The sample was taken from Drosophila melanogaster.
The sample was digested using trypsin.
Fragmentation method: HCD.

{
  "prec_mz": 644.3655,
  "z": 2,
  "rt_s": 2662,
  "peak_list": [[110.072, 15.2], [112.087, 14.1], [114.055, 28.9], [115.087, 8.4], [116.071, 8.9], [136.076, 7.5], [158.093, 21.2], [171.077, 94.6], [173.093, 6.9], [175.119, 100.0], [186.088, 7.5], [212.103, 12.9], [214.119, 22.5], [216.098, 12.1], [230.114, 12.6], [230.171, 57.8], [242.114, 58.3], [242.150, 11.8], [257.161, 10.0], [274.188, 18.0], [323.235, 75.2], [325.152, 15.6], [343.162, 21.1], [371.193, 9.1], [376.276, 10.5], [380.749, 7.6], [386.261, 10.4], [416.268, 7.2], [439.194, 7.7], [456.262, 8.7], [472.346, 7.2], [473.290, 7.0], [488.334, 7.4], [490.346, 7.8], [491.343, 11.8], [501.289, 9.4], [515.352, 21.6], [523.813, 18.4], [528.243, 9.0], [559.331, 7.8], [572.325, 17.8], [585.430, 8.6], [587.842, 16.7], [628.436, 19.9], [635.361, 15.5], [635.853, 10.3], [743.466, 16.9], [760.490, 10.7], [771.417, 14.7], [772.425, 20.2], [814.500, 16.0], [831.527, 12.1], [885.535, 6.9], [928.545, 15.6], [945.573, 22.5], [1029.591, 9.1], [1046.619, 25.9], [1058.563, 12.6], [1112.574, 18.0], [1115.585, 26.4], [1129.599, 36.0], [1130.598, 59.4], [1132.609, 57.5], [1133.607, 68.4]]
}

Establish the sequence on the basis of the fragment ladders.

With a charge of 2+, the precursor at m/z 644.3655 amounts to 1286.716 Da as a neutral molecule.

The y series is read from the C-terminus and starts from water plus a proton (19.018):
y1 175.119: +156.101 = R
y? 760.490: +585.371 = residues not identified by this step
y? 831.527: +71.037 = A
y? 945.573: +114.046 = N
y? 1046.619: +101.046 = T
From: last y ion; to: whole peptide (MH+); difference: 241.10 = residues not identified by this step

Reading from the N-terminal end, the b series starts at a proton (1.007):
b1 114.055: +113.048 = A with the terminal +42.01
b2 171.077: +57.022 = G
b3 242.114: +71.037 = A
b4 343.162: +101.048 = T
b6 528.243: +185.081 = a gap, perhaps A + N, or G + Q

What the steps support is [Acetyl]-AGATNA{585.371}R; they leave the rest open.

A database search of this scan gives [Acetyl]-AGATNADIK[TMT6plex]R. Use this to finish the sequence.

585.371: DIK[TMT6plex], 585.369 by calculation
The whole peptide comes to 1286.715 Da, against 1286.716 measured.

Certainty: 99%
Labelled peaks:
175.119: y1
760.490: y4
831.527: y5
416.268: y5^2
945.573: y6
473.290: y6^2
1046.619: y7
523.813: y7^2
559.331: y8^2
587.842: y9^2
114.055: b1
171.077: b2
242.114: b3
343.162: b4
528.243: b6
158.093: y1-NH3
515.352: y2-NH3
628.436: y3-NH3
743.466: y4-NH3
814.500: y5-NH3
928.545: y6-NH3
1029.591: y7-NH3
325.152: b4-H2O
439.194: b5-H2O
214.119: a3
635.361: p-H2O^2
635.853: p-NH3^2
173.093: AT internal
186.088: NA internal
212.103: GAT-H2O internal
216.098: TN internal
230.114: GAT internal
112.087: imm(R-NH3)
230.171: whole tag